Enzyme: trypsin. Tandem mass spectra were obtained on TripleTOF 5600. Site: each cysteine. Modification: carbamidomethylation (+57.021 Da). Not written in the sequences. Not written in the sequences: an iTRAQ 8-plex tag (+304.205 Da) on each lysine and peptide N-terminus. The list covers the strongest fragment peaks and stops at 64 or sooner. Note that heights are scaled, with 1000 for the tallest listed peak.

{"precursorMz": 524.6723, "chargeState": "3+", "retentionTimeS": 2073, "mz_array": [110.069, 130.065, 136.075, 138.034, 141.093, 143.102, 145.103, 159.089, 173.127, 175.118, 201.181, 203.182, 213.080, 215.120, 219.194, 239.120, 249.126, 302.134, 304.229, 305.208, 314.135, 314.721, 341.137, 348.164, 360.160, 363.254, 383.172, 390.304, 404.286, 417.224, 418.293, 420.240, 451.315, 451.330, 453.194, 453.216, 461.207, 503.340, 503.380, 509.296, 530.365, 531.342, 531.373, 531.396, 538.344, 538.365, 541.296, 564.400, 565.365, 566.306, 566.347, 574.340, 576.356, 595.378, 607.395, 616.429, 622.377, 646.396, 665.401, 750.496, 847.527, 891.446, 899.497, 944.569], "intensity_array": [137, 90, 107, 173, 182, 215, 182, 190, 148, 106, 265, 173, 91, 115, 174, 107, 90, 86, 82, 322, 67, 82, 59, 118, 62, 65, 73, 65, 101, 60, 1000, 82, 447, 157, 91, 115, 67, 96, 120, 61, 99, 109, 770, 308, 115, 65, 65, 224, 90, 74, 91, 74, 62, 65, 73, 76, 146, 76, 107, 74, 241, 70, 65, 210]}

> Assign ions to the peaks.
b1+ 418.293, b2+ 531.373, y1+ 451.315, cleaved tag 305.208, y4+ 847.527, y2+ 564.400, y5+ 944.569, imm W 159.089, a2+ 503.380, a1+ 390.304

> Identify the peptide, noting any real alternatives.
1. ILPPPWLK (99%)

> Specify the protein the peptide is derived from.
Protein argonaute (Ahy_A05g022602, A0A445D151), residues 575 to 582; it is shared, with other genes numbering 1.

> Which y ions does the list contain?
y1, y2, y4 and y5.

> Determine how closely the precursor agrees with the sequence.
From the calculated m/z, 524.6760, an error of -7.0 ppm follows.

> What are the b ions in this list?
b1 and b2.